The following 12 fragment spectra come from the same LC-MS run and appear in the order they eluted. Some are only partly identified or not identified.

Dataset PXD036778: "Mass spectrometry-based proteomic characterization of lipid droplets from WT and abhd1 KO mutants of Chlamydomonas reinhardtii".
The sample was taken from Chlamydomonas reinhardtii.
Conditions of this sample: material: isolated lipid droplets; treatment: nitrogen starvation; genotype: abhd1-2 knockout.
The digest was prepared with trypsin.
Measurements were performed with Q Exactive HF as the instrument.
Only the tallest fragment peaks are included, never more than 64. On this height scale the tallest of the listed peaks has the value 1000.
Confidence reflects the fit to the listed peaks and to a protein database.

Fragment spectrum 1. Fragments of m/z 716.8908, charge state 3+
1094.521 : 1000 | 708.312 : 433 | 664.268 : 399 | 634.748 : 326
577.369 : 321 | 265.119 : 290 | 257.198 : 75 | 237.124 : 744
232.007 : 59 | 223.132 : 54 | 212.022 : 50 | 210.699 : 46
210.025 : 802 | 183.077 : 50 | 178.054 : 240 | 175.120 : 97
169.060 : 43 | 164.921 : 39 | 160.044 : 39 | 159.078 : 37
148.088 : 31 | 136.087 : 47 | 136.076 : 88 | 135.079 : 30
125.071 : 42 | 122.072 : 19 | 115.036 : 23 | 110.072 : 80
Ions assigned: nothing assigned
Peptide candidates: no reliable match

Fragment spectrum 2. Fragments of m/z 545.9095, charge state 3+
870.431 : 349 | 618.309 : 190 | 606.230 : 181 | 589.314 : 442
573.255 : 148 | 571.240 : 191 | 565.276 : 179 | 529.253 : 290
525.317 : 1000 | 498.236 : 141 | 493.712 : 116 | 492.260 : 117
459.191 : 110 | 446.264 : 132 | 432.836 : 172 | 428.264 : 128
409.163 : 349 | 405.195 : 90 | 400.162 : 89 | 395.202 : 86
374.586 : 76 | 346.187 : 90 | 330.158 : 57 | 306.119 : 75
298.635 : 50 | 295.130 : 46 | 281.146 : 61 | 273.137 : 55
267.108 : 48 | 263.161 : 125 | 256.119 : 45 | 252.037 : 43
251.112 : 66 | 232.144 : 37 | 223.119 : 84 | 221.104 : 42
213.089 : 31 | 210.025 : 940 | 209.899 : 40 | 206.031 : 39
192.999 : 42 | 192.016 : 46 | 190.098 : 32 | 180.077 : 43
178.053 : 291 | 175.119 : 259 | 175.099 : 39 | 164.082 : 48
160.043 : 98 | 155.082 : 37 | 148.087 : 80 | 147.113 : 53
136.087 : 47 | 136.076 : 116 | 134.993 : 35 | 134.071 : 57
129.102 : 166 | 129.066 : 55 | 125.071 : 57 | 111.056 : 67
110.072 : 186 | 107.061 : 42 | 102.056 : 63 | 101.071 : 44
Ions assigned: imm Q 101.07 | imm E 102.06 | imm H 110.07 | y1 175.12 | a2 223.12 | y2 232.14 | b2 251.11 | b7-H2O 2+ 400.16 | b7 2+ 409.16 | y4-CH4SO 428.26 | y4 492.26 | y5-CH4SO 525.32 | b5 573.26 | y5 589.31 | y8-CH4SO 870.43
Peptide candidates:
- (ac)-AHQGHEDETPM(ox)LGR, probability 0.65

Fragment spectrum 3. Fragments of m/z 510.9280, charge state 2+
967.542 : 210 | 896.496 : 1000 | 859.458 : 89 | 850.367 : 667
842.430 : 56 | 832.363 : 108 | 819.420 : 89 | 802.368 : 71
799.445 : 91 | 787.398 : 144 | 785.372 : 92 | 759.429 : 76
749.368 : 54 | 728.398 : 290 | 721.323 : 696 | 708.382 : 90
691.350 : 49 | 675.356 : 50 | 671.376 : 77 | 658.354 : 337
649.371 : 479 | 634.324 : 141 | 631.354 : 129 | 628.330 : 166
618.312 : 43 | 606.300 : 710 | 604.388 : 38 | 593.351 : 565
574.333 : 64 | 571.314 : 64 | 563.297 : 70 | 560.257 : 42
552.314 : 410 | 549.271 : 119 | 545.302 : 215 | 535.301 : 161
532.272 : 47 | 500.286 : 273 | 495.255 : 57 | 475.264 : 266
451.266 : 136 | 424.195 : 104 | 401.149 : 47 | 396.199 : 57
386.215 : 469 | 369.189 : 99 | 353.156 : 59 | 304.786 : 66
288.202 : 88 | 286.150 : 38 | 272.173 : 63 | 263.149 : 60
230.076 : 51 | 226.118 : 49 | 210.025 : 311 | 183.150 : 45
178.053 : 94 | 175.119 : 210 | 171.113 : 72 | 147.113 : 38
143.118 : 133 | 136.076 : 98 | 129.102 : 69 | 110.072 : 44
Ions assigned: nothing assigned
Peptide candidates: unassigned

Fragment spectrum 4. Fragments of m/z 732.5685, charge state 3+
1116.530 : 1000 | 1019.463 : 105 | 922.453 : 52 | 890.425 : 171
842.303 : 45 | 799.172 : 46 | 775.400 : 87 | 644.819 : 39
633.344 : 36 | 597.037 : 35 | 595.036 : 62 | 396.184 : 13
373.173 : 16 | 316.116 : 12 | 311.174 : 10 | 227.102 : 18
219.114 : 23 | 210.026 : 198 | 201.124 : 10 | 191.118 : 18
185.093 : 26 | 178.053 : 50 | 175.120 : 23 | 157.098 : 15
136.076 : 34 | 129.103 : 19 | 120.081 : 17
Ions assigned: nothing assigned
Peptide candidates: unassigned

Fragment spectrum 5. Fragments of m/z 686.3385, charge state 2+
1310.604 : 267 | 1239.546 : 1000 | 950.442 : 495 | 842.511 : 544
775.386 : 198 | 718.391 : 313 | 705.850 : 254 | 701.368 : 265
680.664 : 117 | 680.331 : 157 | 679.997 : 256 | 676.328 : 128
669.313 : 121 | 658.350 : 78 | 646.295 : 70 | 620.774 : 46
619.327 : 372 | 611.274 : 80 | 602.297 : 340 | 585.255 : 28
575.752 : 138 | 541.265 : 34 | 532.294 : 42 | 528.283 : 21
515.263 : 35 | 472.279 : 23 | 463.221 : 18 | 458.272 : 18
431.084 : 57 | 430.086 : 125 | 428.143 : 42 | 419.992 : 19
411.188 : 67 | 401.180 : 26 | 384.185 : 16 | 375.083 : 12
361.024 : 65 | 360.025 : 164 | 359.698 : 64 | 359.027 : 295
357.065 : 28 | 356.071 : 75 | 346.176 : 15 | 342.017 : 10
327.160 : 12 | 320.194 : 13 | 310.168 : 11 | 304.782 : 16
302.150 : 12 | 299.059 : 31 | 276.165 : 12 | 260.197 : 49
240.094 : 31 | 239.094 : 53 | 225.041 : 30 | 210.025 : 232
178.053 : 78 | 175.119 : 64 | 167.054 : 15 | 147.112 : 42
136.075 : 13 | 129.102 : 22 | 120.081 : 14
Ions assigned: nothing assigned
Peptide candidates: unassigned

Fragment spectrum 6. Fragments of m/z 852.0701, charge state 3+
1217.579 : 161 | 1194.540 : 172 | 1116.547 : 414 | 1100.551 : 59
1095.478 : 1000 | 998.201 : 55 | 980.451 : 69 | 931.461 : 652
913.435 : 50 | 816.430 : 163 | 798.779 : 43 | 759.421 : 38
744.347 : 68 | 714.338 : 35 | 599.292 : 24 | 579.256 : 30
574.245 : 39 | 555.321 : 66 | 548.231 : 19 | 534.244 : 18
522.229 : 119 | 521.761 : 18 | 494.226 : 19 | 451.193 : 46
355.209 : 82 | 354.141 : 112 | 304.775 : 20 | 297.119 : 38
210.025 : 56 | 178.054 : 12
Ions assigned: nothing assigned
Peptide candidates: no peptide assigned

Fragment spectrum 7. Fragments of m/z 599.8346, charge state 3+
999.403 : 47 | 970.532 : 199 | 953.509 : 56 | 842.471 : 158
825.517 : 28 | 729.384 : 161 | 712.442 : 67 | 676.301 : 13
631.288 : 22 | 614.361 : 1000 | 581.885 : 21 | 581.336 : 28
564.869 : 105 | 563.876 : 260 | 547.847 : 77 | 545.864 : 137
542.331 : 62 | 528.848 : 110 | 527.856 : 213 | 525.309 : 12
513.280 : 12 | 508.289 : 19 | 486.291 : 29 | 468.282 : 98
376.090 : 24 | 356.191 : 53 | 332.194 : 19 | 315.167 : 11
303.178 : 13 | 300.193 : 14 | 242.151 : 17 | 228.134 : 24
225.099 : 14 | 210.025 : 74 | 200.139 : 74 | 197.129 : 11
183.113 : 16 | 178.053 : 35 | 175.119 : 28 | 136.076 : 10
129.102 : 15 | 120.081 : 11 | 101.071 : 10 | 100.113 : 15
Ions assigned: nothing assigned
Peptide candidates: unassigned

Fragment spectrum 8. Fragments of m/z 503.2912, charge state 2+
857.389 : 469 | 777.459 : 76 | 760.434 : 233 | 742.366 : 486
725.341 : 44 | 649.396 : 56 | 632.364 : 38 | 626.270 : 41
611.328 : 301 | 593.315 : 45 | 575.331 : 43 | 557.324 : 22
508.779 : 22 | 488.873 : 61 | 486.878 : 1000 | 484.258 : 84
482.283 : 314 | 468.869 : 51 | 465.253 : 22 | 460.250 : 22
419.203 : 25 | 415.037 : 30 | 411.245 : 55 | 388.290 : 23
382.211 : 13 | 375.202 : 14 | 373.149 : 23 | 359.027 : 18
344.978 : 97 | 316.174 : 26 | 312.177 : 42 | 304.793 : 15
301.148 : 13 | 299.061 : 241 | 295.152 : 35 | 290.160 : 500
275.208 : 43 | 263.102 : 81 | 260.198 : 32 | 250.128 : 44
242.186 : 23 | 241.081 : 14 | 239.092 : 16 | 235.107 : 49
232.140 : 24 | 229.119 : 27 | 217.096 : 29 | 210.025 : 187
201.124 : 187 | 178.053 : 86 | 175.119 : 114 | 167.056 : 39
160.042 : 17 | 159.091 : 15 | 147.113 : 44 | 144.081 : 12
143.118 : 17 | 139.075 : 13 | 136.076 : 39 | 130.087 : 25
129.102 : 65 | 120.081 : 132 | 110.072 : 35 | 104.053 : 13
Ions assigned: nothing assigned
Peptide candidates: unidentified

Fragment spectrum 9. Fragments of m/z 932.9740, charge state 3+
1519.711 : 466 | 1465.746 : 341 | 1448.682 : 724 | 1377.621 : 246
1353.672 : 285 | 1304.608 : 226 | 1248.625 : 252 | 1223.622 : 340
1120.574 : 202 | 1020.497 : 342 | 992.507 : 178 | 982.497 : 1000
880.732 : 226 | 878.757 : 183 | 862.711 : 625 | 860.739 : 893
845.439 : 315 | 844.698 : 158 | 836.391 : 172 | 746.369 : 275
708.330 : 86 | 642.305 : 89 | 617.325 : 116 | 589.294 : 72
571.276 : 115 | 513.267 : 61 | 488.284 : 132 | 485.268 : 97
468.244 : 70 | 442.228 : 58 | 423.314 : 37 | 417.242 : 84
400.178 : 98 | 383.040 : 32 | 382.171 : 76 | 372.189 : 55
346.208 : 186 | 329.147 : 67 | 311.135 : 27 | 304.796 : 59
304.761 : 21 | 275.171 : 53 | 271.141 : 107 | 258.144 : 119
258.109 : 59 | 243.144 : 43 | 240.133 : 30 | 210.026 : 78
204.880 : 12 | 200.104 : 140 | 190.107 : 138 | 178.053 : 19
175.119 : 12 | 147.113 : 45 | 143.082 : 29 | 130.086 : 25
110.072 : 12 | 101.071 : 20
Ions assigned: nothing assigned
Peptide candidates: unidentified
Several fragments fit a peptide of similar m/z: AAGAELEQLHVEEAAAQK/2 at m/z 932.97, with b2 143.08 | y1 147.11 | b3 200.10 | b4 271.14 | y2 275.17 | y3 346.21 | y5 488.28 | b6 513.27 | y6 617.33 | b7 642.31 | y7 746.37 | y8 845.44 | y9 982.50 | b12 1248.63

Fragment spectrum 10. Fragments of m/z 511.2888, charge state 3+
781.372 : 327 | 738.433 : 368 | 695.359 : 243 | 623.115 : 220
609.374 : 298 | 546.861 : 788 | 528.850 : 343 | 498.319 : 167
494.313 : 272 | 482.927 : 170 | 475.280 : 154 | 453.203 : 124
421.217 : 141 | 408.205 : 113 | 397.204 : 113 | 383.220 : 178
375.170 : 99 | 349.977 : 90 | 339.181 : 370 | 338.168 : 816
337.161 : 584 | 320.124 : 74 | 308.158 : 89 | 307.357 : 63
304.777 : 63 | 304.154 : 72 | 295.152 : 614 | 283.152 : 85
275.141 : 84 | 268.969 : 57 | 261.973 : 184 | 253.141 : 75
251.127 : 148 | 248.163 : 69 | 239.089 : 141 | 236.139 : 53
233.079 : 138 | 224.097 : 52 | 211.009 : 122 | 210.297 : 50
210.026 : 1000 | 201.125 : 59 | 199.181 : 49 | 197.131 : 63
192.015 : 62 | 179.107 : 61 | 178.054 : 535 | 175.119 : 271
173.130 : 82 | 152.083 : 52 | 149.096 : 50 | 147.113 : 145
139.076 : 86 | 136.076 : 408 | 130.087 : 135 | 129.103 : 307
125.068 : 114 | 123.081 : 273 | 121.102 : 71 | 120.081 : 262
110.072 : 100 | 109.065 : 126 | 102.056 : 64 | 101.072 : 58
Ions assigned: nothing assigned
Peptide candidates: unidentified

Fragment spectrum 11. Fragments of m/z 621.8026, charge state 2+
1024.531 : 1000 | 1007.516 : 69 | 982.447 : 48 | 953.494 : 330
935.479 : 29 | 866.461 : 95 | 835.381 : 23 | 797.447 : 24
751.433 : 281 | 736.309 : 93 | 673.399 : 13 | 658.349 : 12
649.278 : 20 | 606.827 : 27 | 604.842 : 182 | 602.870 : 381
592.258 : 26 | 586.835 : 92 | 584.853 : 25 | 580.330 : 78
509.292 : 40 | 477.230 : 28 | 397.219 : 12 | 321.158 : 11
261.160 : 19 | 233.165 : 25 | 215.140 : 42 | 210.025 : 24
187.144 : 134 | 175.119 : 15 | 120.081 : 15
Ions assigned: nothing assigned
Peptide candidates: unassigned

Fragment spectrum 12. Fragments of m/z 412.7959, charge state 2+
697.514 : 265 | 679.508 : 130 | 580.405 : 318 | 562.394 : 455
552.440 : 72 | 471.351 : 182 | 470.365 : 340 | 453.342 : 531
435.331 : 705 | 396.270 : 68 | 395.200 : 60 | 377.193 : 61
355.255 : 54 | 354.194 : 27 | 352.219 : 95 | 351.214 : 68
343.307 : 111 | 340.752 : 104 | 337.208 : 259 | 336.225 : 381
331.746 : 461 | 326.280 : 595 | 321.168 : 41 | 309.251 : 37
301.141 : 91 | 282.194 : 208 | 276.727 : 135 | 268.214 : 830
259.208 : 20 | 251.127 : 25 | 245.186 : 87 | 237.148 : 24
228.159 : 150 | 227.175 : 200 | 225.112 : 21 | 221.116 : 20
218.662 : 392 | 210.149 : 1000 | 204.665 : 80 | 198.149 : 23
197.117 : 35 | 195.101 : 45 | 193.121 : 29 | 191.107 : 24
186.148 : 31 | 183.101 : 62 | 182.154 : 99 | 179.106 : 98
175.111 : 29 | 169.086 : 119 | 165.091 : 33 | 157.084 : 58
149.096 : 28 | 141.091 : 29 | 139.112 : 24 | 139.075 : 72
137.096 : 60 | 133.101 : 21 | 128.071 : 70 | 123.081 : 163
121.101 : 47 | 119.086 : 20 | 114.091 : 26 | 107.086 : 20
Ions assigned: nothing assigned
Peptide candidates: no peptide assigned